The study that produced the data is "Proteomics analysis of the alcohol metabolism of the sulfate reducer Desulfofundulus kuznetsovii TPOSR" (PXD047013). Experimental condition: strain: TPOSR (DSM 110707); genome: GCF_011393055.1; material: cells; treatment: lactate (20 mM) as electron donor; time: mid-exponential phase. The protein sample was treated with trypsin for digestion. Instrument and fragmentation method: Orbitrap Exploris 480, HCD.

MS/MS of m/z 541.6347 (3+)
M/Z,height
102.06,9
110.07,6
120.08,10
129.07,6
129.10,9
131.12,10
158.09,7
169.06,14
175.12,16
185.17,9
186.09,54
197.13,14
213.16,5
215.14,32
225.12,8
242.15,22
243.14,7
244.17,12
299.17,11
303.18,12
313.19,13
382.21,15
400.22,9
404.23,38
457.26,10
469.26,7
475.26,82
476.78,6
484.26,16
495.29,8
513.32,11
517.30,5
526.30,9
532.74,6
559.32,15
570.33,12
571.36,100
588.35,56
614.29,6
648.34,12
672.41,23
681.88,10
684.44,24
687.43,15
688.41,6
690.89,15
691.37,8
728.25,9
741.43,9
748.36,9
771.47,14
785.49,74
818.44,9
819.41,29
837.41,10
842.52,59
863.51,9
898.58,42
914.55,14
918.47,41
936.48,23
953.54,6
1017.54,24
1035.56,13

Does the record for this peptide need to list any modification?
No, none.

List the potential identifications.
#1 ELEISHGAVVLATGAR (very high)

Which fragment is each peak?
102.06 = a1 | 110.07 = imm. H | 129.07 = int GA | 158.09 = y1-NH3 | 175.12 = y1 | 185.17 = int VL-CO | 213.16 = int VL | 215.14 = a2 | 225.12 = b2-H2O | 243.14 = b2 | 303.18 = y3 | 404.23 = y4 | 457.26 = y5-H2O | 475.26 = y5 | 517.30 = y11-H2O^2 | 526.30 = y11^2 | 570.33 = y6-H2O | 588.35 = y6 | 681.88 = y14-H2O^2 | 687.43 = y7 | 690.89 = y14^2 | 748.36 = b7-H2O | 819.41 = b8-H2O | 837.41 = b8 | 914.55 = y10 | 918.47 = b9-H2O | 936.48 = b9 | 1017.54 = b10-H2O | 1035.56 = b10
Probably mixed in: GQITIPVTVR (2+), giving 186.09 = b2 | 299.17 = b3 | 400.22 = b4 | 571.36 = y5 | 684.44 = y6 | 785.49 = y7 | 898.58 = y8